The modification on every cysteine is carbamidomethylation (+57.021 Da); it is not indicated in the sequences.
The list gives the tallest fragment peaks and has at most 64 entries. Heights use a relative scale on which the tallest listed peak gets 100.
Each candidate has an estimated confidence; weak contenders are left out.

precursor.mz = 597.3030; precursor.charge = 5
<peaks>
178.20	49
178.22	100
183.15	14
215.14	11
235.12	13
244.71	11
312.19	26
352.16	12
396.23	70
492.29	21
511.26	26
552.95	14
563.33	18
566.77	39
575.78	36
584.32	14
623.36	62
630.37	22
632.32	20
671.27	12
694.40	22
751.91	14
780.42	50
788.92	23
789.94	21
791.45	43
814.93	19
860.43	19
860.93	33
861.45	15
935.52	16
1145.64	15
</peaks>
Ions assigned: -
Potential peptides: none found

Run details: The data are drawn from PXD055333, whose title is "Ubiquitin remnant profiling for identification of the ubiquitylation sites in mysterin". The specimen is from Homo sapiens. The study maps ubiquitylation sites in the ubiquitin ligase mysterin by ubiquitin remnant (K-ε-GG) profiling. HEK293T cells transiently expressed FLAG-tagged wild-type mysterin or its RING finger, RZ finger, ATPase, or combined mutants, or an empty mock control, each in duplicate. Experimental condition: strain: HEK293T; material: cells; genotype: mysterin RING finger and RZ finger mutant (H4014N/H4509A) overexpression; extract: K-ε-GG ubiquitin remnant peptide enrichment. Cleavage enzyme: trypsin. Acquisition details: instrument Orbitrap Fusion Lumos, fragmentation HCD.